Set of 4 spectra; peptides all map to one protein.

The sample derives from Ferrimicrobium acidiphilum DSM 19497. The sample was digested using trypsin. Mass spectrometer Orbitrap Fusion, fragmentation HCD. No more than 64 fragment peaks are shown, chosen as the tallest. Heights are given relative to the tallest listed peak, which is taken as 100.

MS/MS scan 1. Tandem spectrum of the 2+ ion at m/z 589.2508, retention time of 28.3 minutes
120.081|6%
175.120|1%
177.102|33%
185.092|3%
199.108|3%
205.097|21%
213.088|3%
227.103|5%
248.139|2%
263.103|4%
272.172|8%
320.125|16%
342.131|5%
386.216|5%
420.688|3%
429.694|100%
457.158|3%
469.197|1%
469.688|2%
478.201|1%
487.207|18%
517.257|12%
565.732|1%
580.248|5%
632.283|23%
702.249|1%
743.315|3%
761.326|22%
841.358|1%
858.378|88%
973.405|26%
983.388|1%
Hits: {"GFDPEDMNPR": "confident, 99%"}
Explained peaks:
immonium F 120.081
y1 175.120
a2 177.102
int DP-CO 185.092
int PE-CO 199.108
b2 205.097
int DP 213.088
int PE 227.103
int FD 263.103
y2 272.172
b3 320.125
int DPE 342.131
y3 386.216
y7-H2O 2+ 420.688
y7 2+ 429.694
int DPED 457.158
y8-H2O 2+ 478.201
y8 2+ 487.207
y4 517.257
precursor-H2O 2+ 580.248
y5 632.283
y6-H2O 743.315
y6 761.326
y7-NH3 841.358
y7 858.378
y8 973.405

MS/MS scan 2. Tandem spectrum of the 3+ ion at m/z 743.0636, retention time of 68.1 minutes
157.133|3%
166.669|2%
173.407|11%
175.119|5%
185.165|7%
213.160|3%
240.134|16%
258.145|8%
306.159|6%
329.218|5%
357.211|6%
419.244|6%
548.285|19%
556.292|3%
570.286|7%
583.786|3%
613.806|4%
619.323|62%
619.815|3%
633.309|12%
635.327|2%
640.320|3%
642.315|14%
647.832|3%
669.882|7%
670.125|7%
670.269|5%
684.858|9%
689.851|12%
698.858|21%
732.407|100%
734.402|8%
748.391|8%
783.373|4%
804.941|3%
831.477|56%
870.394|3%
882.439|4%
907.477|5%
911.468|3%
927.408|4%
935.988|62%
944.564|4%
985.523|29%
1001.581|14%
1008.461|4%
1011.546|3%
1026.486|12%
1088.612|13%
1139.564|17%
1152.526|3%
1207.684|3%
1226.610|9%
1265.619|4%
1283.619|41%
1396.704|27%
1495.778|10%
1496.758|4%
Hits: {"GSLVGERPDDLSGLVIAELMR": "confident, 99%"}
Explained peaks:
y1 175.119
int LV-CO 185.165
int LV 213.160
b3-H2O 240.134
b3 258.145
y2 306.159
a4 329.218
b4 357.211
y3 419.244
y4 548.285
b11 2+ 570.286
b12 2+ 613.806
y5 619.323
b13-H2O 2+ 633.309
b13 2+ 642.315
b14-H2O 2+ 689.851
b14 2+ 698.858
y6 732.407
b15 2+ 748.391
b16 2+ 804.941
y7 831.477
y16 2+ 907.477
b9 911.468
y17 2+ 935.988
y8 944.564
y18 2+ 985.523
y9 1001.581
b10 1026.486
y10 1088.612
b11 1139.564
b12 1226.610
b13-H2O 1265.619
b13 1283.619
b14 1396.704
b15 1495.778

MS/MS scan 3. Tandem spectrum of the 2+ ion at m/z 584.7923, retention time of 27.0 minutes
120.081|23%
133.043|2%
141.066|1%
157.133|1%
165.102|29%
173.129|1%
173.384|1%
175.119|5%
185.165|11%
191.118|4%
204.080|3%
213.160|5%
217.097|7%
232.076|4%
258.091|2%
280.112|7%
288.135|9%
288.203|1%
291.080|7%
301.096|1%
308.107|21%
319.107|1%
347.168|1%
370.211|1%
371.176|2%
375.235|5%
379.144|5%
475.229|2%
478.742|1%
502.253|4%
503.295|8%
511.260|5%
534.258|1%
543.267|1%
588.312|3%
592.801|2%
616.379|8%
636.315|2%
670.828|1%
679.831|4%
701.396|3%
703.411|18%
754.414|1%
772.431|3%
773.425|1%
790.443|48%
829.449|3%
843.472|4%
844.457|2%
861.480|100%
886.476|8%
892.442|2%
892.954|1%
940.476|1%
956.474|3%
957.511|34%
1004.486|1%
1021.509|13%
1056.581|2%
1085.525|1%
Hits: {"FC(cam)ASSLQSIR": "confident, 99%"}
Explained peaks:
immonium F 120.081
immonium C(cam) 133.043
y1 175.119
int C(cam)A-CO 204.080
int C(cam)A 232.076
a2 280.112
y2 288.203
int C(cam)AS-H2O 301.096
b2 308.107
int C(cam)AS 319.107
y3 375.235
b3 379.144
y9-H2O 2+ 502.253
y4 503.295
y9 2+ 511.260
y5 616.379
y6 703.411
y7-H2O 772.431
y7 790.443
y8-H2O 843.472
y8-NH3 844.457
y8 861.480
y9-NH3 1004.486
y9 1021.509

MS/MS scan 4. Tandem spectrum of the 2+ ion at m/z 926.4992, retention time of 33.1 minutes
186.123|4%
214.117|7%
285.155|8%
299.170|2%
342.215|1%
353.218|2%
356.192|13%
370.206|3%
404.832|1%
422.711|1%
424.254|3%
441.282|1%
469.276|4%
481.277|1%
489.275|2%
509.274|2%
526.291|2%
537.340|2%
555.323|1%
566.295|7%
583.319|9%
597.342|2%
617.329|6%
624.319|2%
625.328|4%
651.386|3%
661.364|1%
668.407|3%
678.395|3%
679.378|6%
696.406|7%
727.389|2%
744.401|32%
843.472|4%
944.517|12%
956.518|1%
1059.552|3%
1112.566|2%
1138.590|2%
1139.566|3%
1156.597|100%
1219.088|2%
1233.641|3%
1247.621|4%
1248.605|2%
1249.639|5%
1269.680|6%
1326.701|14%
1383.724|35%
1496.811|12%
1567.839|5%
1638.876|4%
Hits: {"NVAALGGLPDTVPGTTVNR": "confident, 99%"}
Explained peaks:
a2 186.123
b2 214.117
b3 285.155
int ALGG 299.170
b4 356.192
a5 441.282
b5 469.276
y4 489.275
b6-NH3 509.274
b6 526.291
a7 555.323
b7-NH3 566.295
b7 583.319
a8 668.407
b8-H2O 678.395
b8-NH3 679.378
b8 696.406
y7 744.401
y8 843.472
y9 944.517
y10 1059.552
y11-H2O 1138.590
y11-NH3 1139.566
y11 1156.597
y12 1269.680
y13 1326.701
y14 1383.724
y15 1496.811
y16 1567.839
y17 1638.876

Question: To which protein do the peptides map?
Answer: Beta-ketoadipyl-CoA thiolase (pcaF2, A0A0D8FSY7).

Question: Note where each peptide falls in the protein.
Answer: GSLVGERPDDLSGLVIAELMR (20-40), NVAALGGLPDTVPGTTVNR (71-89), FCASSLQSIR (90-99), GFDPEDMNPR (128-137).

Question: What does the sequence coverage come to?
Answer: Together they cover 60 out of 387 residues (16%).